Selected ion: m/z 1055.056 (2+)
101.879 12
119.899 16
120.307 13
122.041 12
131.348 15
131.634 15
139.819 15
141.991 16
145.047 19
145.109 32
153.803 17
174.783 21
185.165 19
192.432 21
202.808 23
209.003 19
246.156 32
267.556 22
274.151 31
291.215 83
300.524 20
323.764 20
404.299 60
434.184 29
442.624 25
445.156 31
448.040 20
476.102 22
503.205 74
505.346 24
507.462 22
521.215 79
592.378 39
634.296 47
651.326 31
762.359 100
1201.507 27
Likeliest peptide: (+144.10)-EC(+57.02)SLQVAEDELVSTLK(+144.10)
Confidence: 99%
Formula: C84[13C]6H153N21[15N]2O32S
Monoisotopic mass: 2108.0915 Da
Explained intensity: 59%
Order not fixed by the main ion series: V6-V12
Peak annotations: 291.215 [y(1)], 404.299 [y(2)], 505.346 [y(3)], 592.378 [y(4)], 274.151 [b(1)], 434.184 [b(2)], 521.215 [b(3)], 634.296 [b(4)], 762.359 [b(5)], 503.205 [b(3)-H2O], 246.156 [a(1)], 445.156 [AEDE internal], 145.109 [tag ion]

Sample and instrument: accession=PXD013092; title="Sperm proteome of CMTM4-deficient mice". Derived from Mus musculus. Enzyme used for proteolysis: trypsin. Run on Q Exactive.